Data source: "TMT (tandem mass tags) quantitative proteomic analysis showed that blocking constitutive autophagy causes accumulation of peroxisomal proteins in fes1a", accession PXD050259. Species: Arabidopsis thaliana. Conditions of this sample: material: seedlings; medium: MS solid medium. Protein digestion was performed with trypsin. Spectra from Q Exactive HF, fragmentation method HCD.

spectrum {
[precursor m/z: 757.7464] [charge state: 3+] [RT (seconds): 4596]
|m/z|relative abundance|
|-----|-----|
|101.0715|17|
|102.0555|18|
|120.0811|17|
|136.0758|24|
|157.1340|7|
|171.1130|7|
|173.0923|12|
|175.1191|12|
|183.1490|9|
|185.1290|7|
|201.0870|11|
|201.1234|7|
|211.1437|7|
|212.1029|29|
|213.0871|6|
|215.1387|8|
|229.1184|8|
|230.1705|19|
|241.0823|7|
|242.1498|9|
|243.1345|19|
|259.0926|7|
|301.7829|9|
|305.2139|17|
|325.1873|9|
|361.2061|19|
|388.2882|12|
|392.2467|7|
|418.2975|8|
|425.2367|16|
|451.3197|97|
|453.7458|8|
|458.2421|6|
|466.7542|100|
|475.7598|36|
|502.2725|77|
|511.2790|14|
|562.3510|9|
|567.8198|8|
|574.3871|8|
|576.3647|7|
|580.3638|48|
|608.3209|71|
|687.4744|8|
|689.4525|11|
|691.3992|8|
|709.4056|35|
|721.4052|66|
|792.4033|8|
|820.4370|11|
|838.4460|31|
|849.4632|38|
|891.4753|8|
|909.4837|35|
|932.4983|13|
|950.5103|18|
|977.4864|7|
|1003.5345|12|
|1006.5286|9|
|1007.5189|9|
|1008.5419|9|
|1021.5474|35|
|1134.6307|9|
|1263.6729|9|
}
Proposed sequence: (+304.21)-SSELQTAIEVAEEEK(+304.21) (prob. 99%)
Chemical formula: C85[13C]14H165N19[15N]4O36
Calculated mass: 2270.2139 Da
Backbone bonds with an ion: 13 of 14
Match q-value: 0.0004
Precursor neutral mass: 2270.217 Da
Peak annotations: 101.0715: immonium Q | 102.0555: immonium E | 157.1340: internal AI-CO | 171.1130: internal VA | 173.0923: internal TA | 185.1290: internal AI | 201.0870: internal AE | 201.1234: internal EV-CO | 215.1387: internal EL-CO | 229.1184: internal EV | 241.0823: internal EE-H2O | 242.1498: internal LQ | 243.1345: internal EL | 259.0926: internal EE | 305.2139: whole tag | 392.2467: b_1 | 451.3197: y_1 | 562.3510: y_2-H2O | 580.3638: y_2 | 608.3209: b_3 | 691.3992: y_3-H2O | 709.4056: y_3 | 721.4052: b_4 | 820.4370: y_4-H2O | 838.4460: y_4 | 849.4632: b_5 | 891.4753: y_5-H2O | 909.4837: y_5 | 932.4983: b_6-H2O | 950.5103: b_6 | 1003.5345: b_7-H2O | 1021.5474: b_7 | 1134.6307: b_8 | 1263.6729: b_9